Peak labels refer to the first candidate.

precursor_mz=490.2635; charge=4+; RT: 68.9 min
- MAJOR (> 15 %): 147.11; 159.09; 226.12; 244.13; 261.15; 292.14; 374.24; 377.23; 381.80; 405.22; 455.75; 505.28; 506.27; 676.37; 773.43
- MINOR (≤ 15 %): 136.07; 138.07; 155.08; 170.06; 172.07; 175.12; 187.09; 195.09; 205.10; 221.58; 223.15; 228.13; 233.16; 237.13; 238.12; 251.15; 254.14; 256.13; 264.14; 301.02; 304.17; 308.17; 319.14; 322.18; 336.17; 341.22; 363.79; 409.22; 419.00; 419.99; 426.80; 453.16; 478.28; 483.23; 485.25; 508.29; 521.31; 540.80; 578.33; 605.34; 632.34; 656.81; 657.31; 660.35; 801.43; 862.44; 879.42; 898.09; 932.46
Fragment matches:
mz,ion
147.11,y1
261.15,y2
374.24,y3
521.31,y4
578.33,y5
155.08,b2
292.14,b3
405.22,b4
660.35,b7
773.43,b8
455.75,b9^2
304.17,b9^3
505.28,b10^2
540.80,b11^2
244.13,y2-NH3
932.46,y8-NH3
264.14,a3
377.23,a4
172.07,internal-NG
195.09,internal-GH
205.10,internal-GF
223.15,internal-HI-CO
228.13,internal-LN
237.13,internal-HV
238.12,internal-PSA-H2O
251.15,internal-HI
256.13,internal-PSA
308.17,internal-GHI
319.14,internal-NGF
322.18,internal-AIH
409.22,internal-SAIH
506.27,internal-PSAIH
605.34,internal-PSAIHV
159.09,Imm-W
Sequence: PGHIPSAIHVAWNGFLNK (prob. 0.99)
Mods: none; Chemical formula: C92H136N26O22; Monoisotopic mass: 1957.0323 Da; Error: -3.8 ppm; Matched intensity: 69%; Organism: Nitrospira moscoviensis; Neutral mass: 1957.025 Da; Order not fixed by the main ion series: P1-G2, P5-A7, W12-N13

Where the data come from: Sample: Nitrospira moscoviensis. Experimental condition: run type: fraction series; strain: M-1; genome: NZ_CP011801.1; material: cells; medium: NOB mineral salts medium with nitrite; setting: membrane bioreactor, steady state; extract: soluble protein fraction, high pH reversed-phase fractionated; fraction: high pH fraction 8. Digestion of the proteins employed trypsin. Note that the instrument was Q Exactive.